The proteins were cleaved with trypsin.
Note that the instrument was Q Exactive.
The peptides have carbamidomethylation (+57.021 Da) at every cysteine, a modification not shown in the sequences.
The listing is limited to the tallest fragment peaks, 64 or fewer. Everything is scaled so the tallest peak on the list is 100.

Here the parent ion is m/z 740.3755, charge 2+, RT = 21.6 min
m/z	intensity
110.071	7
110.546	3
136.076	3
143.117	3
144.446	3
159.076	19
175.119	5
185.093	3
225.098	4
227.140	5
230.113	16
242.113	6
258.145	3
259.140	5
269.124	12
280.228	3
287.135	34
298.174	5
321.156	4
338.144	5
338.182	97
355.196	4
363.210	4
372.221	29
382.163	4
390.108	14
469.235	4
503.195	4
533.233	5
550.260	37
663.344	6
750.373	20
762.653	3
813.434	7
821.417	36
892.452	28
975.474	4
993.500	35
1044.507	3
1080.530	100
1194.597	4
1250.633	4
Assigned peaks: 175.119 is y1, 338.182 is y2, 550.260 is y4, 663.344 is y5, 750.373 is y6, 821.417 is y7, 892.452 is y8, 993.500 is y9, 1080.530 is y10, 1250.633 is y12, 159.076 is b2, 230.113 is b3, 287.135 is b4, 321.156 is y2-NH3, 533.233 is y4-NH3, 269.124 is b4-H2O, 259.140 is a4, 258.145 is internal GIS, 298.174 is internal SIP, 136.076 is immonium Y
Sequence: TGAGISTAASIPDYR (confident)
Modifications: none | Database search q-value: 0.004 | Termini: one end was not made by the enzyme | Residues whose order the peaks leave open: T1-G2, P12-D13